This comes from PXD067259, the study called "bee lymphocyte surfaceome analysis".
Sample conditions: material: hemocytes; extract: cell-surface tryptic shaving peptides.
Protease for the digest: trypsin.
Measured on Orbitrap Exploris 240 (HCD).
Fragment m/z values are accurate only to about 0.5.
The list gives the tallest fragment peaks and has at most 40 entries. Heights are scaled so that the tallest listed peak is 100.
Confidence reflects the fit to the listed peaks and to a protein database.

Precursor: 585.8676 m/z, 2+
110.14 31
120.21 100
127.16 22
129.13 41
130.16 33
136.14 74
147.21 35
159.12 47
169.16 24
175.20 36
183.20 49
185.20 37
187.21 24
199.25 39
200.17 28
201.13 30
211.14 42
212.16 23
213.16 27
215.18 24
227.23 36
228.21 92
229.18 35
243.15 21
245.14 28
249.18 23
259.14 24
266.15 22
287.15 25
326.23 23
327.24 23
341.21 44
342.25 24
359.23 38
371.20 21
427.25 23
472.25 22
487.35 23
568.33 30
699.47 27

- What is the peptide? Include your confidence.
  LNMILVQVLK
Chance of being right: 95%
Lower-ranked matches: none close

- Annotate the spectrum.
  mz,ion
228.21,b2
341.21,b3-H2O or y3-H2O
211.14,b2-NH3
129.13,y1-H2O
359.23,b3 or y3
147.21,y1
699.47,y6
487.35,y4
472.25,b4
243.15,y2-NH3

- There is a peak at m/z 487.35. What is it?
  mz=487.35; ion=y4; description=the last 4 residues (QVLK), charge 1+